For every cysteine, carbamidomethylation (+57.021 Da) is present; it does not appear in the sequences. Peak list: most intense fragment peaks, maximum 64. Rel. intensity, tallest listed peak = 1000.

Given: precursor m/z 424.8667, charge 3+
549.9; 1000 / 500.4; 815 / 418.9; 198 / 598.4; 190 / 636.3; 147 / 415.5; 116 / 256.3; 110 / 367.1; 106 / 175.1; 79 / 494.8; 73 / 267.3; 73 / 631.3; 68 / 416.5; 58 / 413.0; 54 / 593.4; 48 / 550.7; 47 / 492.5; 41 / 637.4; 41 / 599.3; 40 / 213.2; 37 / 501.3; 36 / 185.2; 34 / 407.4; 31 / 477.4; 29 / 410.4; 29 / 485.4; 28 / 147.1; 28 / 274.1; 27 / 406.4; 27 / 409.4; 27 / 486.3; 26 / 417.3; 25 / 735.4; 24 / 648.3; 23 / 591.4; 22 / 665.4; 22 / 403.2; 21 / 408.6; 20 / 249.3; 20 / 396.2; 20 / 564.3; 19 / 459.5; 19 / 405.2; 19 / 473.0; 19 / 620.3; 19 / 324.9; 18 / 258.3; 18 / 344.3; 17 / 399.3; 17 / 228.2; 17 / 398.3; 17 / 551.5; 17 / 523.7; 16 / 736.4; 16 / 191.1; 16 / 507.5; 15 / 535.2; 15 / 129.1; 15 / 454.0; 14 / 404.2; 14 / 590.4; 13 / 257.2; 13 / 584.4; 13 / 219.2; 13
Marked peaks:
648.3 y5
500.4 y8++
367.1 y9+++
593.4 y10++
274.1 b3
256.3 b3-H2O
403.2 b4-H2O
147.1 a2
549.9 y9++ or b10++
418.9 parent-H2O+++
Peptide call: SSVFGFDDKDR
ID confidence: 99%
Modified residues: none
Elemental formula: C55H81N15O20
Calculated monoisotopic mass: 1271.5782 Da
Precursor mass error: +0.0 ppm
Share of listed intensity explained: 56%
Cleavages seen: 4 of 10
Precursor neutral mass: 1271.578 Da
Order not shown by the fragments: F4-F6, D7-R11

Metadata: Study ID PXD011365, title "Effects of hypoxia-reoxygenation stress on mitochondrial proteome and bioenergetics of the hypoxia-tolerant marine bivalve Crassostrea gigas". The sample under study is from Magallana gigas. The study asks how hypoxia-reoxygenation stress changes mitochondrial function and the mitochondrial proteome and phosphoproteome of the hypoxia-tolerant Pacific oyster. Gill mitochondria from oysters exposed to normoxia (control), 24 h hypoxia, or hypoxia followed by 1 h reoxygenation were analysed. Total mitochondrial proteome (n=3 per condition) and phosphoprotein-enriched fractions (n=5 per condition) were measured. Conditions of this sample: material: gill mitochondria; extract: phosphoprotein-enriched mitochondrial proteins. Protease: trypsin. Fragment masses are of low resolution, good to about 0.5 m/z.